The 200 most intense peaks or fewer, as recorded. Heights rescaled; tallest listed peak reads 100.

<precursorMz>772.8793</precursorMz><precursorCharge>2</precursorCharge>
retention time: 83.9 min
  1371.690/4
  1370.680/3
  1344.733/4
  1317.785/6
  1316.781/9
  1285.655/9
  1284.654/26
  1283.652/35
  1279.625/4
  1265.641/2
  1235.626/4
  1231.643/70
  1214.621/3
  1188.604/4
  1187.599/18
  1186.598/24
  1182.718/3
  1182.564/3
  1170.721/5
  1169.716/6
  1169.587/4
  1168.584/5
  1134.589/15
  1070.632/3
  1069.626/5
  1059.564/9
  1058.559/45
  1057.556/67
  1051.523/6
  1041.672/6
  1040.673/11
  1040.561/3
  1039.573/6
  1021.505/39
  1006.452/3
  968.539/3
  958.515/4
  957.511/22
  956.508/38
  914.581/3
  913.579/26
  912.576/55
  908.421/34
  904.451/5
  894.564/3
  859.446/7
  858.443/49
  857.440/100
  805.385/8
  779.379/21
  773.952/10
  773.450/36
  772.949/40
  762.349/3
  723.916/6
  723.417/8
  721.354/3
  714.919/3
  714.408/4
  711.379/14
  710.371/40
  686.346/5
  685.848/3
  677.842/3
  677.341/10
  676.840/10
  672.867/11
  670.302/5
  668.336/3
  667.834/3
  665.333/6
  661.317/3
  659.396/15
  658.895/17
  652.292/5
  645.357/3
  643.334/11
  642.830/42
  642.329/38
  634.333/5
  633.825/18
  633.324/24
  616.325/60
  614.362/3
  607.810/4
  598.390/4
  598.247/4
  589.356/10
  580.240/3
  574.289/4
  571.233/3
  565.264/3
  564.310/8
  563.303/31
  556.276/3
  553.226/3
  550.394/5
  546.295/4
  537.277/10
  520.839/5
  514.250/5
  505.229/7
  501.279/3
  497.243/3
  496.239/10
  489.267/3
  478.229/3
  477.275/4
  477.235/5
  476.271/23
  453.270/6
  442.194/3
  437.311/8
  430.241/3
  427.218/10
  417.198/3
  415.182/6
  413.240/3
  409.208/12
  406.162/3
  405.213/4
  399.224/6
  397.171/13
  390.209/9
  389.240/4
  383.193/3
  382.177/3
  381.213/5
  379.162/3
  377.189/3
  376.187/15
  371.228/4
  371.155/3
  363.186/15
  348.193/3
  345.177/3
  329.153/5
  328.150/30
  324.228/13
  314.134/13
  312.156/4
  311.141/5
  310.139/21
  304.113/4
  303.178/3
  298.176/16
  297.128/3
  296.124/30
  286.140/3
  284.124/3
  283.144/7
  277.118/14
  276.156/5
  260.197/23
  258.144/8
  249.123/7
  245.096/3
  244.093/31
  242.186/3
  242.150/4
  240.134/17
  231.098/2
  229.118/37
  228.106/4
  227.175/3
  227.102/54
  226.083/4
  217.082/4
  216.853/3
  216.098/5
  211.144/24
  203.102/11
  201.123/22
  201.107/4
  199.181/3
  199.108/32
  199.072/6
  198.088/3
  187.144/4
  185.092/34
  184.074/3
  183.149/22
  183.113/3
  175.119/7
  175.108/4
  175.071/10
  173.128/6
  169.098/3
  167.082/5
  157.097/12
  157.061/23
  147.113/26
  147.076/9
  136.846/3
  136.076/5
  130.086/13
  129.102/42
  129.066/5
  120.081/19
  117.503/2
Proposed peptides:
- SSSPETVFFSSELK [confident, 99%]
Molecular formula: C69H105N15O25
Monoisotopic mass: 1543.7406 Da
Bonds covered: 12 of 13
From protein: asparagine synthase (glutamine-hydrolyzing) (A0A0F7SJB0)
Residues: 155-168
Organism: Phaffia rhodozyma
Neutral mass: 1543.744 Da
Residues whose order the peaks leave open: none
Interpreted peaks: 147.11: y1, 260.20: y2, 389.24: y3, 476.27: y4, 563.30: y5, 710.37: y6, 857.44: y7, 956.51: y8, 1057.56: y9, 1186.60: y10, 1283.65: y11, 642.33: y11²⁺, 1370.68: y12, 685.85: y12²⁺, 175.07: b2, 129.10: y1-H2O, 130.09: y1-NH3, 242.19: y2-H2O, 371.23: y3-H2O, 1168.58: y10-H2O, 1265.64: y11-H2O, 633.32: y11-H2O²⁺, 676.84: y12-H2O²⁺, 157.06: b2-H2O, 244.09: b3-H2O, 571.23: b6-H2O, 670.30: b7-H2O, 147.08: a2, 296.12: internal SPE-H2O, 304.11: internal SSE, 310.14: internal PET-H2O, 314.13: internal SPE, 328.15: internal PET, 348.19: internal TVF, 382.18: internal FFS, 415.18: internal SPET, 417.20: internal SSEL, 427.22: internal PETV, 477.24: internal ETVF, 574.29: internal PETVF, 721.35: internal PETVFF, 120.08: imm. F, 245.10: b3-H2O+i, 297.13: internal SPE-H2O+i, 311.14: internal PET-H2O+i, 329.15: internal PET+i, 477.28: y4+i, 564.31: y5+i, 633.83: y11-H2O²⁺+i, 634.33: y11-H2O²⁺+2i, 642.83: y11²⁺+i, 643.33: y11²⁺+2i, 677.34: y12-H2O²⁺+i, 677.84: y12-H2O²⁺+2i, 711.38: y6+i, 858.44: y7+i, 859.45: y7+2i, 957.51: y8+i, 958.52: y8+2i, 1058.56: y9+i, 1059.56: y9+2i, 1169.59: y10-H2O+i, 1187.60: y10+i, 1188.60: y10+2i, 1284.65: y11+i, 1285.66: y11+2i, 1371.69: y12+i

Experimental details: Sample organism: Phaffia rhodozyma. Sample conditions: strain: CBS 6938; material: cells; time: 12 h culture; extract: K-ε-GG ubiquitin remnant peptide enrichment. The digesting enzyme was trypsin. Data were collected with HCD fragmentation on Q Exactive HF-X.